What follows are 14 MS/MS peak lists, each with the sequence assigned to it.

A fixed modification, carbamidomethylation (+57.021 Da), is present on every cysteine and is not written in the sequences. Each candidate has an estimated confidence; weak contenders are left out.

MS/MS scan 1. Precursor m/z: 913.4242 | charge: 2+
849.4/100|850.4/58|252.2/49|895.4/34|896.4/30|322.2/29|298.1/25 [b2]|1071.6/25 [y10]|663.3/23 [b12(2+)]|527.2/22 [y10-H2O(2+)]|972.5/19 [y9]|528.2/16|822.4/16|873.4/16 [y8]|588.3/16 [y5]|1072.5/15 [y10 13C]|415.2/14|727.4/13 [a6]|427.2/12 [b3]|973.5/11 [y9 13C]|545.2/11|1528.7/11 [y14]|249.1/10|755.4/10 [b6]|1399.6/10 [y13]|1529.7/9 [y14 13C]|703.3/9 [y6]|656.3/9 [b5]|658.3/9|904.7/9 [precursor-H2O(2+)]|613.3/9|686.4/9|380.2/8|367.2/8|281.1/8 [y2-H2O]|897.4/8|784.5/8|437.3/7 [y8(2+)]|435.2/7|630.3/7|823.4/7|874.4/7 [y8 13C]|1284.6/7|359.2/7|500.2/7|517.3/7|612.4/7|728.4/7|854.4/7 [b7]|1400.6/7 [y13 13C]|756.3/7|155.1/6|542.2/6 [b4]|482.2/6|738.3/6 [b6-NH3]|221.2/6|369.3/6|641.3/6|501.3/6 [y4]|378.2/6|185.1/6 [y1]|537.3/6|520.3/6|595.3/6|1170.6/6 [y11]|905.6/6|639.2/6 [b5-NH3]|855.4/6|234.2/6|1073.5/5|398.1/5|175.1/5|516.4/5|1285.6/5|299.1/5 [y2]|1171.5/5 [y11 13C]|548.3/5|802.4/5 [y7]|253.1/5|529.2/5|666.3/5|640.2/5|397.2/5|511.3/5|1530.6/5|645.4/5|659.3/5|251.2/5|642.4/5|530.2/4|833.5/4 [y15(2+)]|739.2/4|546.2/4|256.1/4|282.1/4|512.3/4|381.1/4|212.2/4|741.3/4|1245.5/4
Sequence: CHEDNVVVAVDSTTNR[+10.0083]
Posterior probability: 99%
Intensity explained: 34%

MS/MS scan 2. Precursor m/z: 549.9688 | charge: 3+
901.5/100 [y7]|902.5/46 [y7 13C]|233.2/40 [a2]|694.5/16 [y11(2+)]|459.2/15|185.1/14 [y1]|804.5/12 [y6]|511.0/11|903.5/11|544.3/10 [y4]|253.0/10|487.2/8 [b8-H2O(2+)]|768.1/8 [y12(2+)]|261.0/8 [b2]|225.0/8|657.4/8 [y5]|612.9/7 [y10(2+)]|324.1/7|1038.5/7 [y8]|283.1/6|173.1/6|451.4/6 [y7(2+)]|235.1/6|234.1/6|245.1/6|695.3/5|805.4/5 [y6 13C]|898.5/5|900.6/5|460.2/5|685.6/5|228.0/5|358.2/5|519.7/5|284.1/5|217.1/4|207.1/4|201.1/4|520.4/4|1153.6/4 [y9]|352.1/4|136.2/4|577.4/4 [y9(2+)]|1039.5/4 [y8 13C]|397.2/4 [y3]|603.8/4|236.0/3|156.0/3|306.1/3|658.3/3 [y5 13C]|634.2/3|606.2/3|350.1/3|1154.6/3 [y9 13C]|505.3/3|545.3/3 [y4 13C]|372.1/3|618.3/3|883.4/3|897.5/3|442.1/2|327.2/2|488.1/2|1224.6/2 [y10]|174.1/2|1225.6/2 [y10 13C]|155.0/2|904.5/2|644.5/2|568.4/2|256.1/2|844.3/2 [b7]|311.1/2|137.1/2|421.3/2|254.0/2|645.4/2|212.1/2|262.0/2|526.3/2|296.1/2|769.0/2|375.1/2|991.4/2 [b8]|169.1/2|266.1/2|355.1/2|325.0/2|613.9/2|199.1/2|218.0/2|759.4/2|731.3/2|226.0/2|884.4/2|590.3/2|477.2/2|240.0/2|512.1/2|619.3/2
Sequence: LFYADHPFIFLVR[+10.0083]
Posterior probability: 99%
Intensity explained: 55%

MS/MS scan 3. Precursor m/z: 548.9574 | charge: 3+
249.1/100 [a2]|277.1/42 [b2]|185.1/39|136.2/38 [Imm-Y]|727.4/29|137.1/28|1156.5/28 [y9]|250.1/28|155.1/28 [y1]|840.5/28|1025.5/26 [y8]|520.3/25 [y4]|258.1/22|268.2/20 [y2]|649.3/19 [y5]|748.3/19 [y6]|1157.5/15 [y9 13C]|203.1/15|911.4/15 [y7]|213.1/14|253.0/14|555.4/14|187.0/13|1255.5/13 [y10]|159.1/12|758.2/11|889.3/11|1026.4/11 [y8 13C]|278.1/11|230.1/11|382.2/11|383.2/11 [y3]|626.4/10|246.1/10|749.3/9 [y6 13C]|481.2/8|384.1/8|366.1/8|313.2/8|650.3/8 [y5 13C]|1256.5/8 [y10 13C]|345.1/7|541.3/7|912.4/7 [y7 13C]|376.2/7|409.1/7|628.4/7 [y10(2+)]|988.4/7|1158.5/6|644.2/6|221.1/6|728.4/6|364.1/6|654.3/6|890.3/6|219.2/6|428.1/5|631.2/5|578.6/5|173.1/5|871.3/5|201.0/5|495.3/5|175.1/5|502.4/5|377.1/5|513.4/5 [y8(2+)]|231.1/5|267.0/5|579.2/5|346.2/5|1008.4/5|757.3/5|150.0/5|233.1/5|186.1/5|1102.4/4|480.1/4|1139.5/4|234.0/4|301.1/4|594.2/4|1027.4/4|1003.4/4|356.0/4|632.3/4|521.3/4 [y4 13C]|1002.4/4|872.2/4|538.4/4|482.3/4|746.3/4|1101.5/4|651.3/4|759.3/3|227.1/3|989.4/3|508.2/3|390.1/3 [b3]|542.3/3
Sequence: IYIVMNYVEHDLK[+8.0142]
Posterior probability: 99%
Intensity explained: 42%

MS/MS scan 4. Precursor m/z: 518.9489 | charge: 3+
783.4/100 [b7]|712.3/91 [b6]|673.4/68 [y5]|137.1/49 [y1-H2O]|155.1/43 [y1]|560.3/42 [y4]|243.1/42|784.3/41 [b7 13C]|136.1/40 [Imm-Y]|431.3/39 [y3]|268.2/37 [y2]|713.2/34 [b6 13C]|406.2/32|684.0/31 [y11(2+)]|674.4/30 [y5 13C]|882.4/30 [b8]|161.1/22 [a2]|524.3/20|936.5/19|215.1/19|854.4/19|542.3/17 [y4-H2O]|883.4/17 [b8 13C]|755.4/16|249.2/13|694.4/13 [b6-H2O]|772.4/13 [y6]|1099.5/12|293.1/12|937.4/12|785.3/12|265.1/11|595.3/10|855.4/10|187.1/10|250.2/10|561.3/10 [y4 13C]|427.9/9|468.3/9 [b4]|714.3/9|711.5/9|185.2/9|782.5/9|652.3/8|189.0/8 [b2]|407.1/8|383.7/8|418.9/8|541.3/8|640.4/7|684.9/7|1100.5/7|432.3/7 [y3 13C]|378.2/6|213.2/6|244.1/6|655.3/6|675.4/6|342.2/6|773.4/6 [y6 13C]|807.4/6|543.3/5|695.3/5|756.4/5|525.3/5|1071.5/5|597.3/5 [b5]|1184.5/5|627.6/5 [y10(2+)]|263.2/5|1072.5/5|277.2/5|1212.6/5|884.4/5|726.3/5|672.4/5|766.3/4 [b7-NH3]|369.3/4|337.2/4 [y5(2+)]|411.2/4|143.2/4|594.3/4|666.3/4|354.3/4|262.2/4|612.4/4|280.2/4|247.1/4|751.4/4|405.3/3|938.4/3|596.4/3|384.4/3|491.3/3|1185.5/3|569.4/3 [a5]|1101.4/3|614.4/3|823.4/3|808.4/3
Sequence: GMLR[+10.0083]EDAVLEYLK[+8.0142]
Posterior probability: 99%
Intensity explained: 59%

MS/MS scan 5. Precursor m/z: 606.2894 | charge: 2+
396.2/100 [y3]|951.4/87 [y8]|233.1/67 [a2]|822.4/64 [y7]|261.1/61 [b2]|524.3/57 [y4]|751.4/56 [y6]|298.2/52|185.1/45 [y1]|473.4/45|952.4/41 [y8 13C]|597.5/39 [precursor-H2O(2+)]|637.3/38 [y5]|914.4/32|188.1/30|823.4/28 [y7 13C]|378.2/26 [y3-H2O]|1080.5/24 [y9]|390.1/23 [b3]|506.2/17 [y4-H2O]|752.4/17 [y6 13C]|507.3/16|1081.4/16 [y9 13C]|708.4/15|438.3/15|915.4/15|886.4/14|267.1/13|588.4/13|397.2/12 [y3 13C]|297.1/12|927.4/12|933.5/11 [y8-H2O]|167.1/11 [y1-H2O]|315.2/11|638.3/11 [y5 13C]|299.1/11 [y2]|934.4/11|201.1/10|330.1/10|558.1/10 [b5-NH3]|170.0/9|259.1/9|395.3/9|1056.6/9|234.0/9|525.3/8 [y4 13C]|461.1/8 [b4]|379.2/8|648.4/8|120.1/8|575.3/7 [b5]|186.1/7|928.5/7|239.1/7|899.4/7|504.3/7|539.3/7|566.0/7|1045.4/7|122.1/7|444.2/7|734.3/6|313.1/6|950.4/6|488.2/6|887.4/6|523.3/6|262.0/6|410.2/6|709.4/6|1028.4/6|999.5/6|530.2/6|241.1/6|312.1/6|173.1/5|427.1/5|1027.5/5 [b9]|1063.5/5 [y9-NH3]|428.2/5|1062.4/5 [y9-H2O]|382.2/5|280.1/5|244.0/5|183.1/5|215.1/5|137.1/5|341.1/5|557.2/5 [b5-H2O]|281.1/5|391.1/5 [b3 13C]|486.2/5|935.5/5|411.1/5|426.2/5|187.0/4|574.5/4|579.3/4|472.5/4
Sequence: MEEANIQPNR[+10.0083]
Posterior probability: 99%
Intensity explained: 59%

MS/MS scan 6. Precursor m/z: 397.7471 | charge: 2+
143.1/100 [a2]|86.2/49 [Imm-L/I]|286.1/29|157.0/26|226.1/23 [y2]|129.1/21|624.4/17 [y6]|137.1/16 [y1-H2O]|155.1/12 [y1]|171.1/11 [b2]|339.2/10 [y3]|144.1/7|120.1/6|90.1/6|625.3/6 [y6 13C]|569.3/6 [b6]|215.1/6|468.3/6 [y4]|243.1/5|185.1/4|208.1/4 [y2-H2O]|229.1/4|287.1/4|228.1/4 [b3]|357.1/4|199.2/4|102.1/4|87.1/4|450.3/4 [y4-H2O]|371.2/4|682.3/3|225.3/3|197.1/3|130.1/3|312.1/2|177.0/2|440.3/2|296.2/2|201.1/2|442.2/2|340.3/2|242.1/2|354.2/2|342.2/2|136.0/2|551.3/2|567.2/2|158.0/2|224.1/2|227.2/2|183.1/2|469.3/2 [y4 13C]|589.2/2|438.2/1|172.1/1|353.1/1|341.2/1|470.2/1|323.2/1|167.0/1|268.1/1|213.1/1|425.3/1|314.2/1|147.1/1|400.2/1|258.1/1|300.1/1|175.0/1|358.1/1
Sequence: GLGVEIAK[+8.0142]
Posterior probability: 99%
Intensity explained: 57%

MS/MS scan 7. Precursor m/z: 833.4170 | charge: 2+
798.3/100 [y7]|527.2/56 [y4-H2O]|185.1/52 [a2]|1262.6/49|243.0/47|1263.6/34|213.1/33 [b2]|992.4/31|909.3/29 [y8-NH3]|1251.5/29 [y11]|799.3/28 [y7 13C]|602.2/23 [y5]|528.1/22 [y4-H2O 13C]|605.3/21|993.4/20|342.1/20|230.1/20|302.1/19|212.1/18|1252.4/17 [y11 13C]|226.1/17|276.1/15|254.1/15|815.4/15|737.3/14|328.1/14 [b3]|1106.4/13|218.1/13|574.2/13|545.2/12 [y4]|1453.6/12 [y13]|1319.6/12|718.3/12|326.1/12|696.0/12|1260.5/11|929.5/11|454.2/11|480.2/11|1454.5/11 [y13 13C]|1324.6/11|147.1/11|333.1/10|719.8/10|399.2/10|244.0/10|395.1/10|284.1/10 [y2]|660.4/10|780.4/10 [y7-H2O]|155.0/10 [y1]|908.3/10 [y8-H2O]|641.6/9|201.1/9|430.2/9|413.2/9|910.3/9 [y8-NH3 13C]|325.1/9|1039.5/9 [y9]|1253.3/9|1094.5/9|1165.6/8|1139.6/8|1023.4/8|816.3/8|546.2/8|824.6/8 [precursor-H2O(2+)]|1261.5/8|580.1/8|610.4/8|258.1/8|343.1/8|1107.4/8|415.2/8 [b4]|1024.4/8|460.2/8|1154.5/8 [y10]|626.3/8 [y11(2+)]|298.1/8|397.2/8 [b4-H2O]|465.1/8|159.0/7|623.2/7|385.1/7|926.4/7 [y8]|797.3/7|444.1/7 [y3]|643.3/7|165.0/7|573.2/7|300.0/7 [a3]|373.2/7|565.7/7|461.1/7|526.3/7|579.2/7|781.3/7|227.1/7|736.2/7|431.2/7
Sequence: LVDSPDIQPVGTCEK[+8.0142]
Posterior probability: 99%
Intensity explained: 39%

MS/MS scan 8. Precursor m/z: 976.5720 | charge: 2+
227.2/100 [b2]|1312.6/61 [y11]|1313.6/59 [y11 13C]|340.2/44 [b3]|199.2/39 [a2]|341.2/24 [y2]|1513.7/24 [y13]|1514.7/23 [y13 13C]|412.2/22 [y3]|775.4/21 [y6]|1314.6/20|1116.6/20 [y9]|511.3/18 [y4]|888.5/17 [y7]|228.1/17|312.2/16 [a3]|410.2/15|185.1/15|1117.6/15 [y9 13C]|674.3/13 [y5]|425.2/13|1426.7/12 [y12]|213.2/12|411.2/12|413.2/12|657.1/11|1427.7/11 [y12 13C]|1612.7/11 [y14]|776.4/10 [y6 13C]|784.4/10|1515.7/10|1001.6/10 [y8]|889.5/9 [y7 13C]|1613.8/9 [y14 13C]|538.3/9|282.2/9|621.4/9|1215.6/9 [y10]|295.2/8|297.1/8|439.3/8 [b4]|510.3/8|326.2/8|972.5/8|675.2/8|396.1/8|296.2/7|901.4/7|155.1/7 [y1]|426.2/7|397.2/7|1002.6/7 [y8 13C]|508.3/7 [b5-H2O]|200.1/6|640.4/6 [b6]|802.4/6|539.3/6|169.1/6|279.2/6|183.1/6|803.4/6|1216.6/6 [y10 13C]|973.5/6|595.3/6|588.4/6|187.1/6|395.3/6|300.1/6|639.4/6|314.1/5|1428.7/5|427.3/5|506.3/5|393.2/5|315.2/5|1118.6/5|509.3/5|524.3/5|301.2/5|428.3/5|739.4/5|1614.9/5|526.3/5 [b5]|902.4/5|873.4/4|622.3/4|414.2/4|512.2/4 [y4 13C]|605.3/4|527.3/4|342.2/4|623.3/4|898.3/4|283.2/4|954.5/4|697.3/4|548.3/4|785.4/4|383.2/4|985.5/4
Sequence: LLIVSNPVDILTYVAWK[+8.0142]
Posterior probability: 95%
Intensity explained: 58%

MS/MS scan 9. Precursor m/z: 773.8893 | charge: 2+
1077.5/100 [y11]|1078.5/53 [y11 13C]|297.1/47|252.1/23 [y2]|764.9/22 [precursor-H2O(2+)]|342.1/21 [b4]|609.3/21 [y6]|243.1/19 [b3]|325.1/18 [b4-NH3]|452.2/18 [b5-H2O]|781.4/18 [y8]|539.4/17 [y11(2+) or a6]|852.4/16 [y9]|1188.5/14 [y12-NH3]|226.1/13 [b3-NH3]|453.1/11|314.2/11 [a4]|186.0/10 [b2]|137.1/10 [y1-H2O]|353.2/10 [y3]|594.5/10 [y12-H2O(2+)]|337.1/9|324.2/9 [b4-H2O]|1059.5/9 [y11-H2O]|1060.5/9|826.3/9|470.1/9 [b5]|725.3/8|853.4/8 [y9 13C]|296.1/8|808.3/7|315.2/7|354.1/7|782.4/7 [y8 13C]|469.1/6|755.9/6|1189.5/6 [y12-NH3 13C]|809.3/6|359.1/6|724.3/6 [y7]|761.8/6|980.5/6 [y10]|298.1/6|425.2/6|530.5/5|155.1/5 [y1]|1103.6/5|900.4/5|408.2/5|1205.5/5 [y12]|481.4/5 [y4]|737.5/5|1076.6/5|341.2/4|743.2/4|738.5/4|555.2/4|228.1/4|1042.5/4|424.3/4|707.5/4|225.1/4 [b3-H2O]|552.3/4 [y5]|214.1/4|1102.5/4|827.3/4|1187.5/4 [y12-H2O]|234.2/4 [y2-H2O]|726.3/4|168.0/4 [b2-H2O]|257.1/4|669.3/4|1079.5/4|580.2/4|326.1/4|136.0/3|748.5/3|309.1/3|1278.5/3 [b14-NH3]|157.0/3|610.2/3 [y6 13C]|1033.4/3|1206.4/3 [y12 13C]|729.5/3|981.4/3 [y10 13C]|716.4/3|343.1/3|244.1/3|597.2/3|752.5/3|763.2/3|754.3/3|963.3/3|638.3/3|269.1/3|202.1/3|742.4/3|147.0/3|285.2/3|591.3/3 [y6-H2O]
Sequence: QGGVQPQAGDGAQTPK[+8.0142]
Posterior probability: 99%
Intensity explained: 63%

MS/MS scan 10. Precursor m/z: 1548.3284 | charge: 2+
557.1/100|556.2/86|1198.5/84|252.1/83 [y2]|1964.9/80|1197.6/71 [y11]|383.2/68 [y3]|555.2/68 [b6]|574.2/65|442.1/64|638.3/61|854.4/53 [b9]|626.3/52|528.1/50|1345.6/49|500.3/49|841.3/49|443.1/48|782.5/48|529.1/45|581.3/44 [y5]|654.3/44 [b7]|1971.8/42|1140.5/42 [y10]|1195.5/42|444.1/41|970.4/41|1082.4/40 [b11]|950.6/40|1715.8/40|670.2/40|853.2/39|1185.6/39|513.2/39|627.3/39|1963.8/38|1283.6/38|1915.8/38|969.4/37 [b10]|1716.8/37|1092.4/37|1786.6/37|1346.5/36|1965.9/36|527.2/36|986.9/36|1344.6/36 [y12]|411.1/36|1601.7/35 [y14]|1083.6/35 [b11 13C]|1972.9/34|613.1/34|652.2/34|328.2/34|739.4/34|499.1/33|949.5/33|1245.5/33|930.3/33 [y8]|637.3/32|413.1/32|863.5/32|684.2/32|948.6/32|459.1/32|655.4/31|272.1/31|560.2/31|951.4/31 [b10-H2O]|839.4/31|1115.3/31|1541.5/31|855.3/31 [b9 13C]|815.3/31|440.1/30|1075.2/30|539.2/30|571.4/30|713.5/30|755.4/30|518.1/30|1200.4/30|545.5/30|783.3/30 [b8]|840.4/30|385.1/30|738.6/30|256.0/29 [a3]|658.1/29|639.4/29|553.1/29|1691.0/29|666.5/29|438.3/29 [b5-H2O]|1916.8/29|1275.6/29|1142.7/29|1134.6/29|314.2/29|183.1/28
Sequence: GLIDGVVEADLVEALQEFGPISYVVVMPK[+8.0142]
Posterior probability: 99%
Intensity explained: 21%

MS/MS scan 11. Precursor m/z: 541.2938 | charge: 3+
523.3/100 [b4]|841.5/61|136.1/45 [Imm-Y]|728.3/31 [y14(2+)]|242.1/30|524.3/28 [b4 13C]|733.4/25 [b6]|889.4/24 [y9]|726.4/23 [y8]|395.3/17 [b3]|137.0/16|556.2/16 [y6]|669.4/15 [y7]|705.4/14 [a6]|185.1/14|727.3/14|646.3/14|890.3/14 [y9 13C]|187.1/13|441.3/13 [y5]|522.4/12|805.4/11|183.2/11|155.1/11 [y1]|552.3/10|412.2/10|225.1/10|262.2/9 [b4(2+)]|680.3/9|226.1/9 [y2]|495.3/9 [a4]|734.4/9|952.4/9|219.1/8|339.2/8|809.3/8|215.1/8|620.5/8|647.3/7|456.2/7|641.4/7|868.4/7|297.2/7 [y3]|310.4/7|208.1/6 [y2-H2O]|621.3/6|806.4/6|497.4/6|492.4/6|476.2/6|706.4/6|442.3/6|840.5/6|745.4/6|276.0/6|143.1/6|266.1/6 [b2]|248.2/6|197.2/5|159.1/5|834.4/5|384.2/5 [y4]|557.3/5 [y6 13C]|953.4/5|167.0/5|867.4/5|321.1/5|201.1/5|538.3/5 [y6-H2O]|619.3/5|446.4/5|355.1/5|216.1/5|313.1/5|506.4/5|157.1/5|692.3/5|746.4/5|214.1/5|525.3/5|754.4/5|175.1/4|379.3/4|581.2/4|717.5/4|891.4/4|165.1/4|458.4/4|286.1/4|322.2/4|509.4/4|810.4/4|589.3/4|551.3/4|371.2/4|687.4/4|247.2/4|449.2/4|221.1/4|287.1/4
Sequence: R[+10.0083]VEQPLYGLDGSAAK[+8.0142]
Posterior probability: 99%
Intensity explained: 43%

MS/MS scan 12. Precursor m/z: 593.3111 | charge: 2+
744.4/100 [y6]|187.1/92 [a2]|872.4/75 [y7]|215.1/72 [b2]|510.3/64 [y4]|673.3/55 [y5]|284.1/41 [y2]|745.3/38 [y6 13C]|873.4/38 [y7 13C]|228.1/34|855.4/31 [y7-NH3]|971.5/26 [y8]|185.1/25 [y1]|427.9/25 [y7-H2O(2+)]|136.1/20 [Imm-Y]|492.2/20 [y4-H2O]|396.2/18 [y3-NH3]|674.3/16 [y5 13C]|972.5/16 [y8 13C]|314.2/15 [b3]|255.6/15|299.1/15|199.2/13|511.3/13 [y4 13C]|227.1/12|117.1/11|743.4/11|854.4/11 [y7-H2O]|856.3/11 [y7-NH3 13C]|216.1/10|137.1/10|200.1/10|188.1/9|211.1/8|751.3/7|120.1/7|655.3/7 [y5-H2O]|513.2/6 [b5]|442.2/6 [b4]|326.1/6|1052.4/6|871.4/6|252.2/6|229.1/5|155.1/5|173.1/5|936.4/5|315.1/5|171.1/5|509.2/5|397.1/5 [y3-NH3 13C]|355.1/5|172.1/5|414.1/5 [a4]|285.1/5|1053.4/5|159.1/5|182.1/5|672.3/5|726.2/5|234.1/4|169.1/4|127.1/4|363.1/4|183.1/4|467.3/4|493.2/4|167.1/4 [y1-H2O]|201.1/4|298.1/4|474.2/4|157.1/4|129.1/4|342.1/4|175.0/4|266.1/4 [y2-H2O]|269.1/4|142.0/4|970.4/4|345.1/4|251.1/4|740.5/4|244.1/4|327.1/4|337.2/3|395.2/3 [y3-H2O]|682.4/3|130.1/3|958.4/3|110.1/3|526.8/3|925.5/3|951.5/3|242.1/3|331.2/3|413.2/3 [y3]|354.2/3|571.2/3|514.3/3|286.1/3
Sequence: DVVQAYPEVR[+10.0083]
Posterior probability: 99%
Intensity explained: 68%

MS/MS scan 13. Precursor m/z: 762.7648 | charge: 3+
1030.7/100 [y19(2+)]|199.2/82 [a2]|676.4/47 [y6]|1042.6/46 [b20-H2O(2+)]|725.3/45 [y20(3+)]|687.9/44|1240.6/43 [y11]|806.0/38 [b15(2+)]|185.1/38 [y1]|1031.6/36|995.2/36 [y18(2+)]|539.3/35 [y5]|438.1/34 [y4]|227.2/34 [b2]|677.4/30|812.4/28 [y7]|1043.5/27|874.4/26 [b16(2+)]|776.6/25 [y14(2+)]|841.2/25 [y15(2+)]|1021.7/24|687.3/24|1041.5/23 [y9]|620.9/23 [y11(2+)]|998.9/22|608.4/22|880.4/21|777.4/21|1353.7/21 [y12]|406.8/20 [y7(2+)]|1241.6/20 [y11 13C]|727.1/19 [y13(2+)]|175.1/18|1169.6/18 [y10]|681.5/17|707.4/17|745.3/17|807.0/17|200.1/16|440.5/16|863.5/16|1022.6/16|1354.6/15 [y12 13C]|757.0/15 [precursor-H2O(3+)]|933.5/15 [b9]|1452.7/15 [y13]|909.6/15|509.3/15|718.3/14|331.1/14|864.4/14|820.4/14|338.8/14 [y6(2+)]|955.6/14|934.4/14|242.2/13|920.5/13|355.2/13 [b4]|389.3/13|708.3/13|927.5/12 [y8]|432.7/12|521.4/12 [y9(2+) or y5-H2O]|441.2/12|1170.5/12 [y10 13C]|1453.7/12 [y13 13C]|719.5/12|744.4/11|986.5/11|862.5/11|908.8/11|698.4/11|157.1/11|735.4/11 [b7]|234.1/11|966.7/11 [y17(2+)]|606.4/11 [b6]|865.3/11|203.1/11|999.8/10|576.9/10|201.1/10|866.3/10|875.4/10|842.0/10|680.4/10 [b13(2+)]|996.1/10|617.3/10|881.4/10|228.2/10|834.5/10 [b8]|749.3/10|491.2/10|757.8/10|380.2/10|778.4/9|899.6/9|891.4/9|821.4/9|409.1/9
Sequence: IIAGDK[+8.0142]EVVIAQNDK[+8.0142]HTGPVR[+10.0083]
Posterior probability: 99%
Intensity explained: 53%

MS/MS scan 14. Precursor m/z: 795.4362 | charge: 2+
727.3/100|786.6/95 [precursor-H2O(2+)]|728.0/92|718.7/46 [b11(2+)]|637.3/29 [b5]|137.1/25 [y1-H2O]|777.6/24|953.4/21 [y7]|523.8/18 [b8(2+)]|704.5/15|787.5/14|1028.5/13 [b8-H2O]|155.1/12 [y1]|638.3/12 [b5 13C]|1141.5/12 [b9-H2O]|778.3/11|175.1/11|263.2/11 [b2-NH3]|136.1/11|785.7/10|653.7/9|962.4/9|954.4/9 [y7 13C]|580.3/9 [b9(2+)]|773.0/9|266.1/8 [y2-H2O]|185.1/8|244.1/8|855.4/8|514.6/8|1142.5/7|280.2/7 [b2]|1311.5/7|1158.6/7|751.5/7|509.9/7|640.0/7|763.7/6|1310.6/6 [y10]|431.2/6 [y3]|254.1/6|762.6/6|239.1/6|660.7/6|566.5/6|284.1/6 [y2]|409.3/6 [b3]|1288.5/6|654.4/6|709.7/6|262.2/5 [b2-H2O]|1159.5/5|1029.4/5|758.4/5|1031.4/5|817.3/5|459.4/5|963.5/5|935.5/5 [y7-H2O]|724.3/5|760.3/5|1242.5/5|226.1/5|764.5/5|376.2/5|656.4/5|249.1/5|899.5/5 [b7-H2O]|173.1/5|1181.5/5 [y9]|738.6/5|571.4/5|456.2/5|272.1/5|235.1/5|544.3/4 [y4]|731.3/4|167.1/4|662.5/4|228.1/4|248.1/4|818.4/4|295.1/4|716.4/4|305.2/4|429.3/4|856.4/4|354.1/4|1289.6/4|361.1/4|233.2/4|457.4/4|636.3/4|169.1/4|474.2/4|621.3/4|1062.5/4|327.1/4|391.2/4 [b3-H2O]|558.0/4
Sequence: LR[+10.0083]ELDR[+10.0083]NELFEK[+8.0142]
Posterior probability: 99%
Intensity explained: 37%

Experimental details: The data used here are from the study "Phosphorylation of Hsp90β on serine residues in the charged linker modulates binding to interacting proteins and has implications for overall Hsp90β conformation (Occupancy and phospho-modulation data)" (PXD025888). Material from Homo sapiens was analysed. Acquisition was done on Orbitrap Fusion. Fragments were measured at unit resolution, so match them within 0.5 m/z.